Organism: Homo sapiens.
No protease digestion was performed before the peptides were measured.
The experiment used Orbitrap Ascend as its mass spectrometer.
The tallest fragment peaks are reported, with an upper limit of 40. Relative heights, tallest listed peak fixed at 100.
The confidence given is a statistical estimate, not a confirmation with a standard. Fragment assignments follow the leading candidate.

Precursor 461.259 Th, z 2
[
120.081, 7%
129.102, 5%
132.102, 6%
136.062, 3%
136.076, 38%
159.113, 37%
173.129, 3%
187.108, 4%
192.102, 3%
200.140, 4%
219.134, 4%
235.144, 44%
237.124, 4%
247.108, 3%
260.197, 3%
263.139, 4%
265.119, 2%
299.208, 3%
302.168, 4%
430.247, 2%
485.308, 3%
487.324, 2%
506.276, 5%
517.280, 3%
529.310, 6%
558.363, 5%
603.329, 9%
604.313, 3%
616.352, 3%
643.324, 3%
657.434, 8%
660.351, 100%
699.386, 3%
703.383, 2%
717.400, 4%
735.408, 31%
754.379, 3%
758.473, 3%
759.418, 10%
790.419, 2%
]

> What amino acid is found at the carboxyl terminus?
L/I, that is, leucine or isoleucine.

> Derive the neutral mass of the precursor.
By the relation M = (m/z − 1.00728) × 2, M is 920.503 Da.

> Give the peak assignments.
y1 = 132.102, y2 = 219.134, y7 = 735.408, b2 = 187.108, b5 = 485.308, b6 = 616.352, b7 = 703.383, b8 = 790.419, y7-H2O = 717.400, a2 = 159.113, int(VAK) = 299.208, int(AKVM) = 430.247

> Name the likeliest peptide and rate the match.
{"SVAKVMSSL": 0.99}
Likely co-fragmented peptide: YTVAGVAKL (2+), giving y2 = 260.197, b2 = 265.119, y5 = 487.324, y6 = 558.363, y7 = 657.434, y8 = 758.473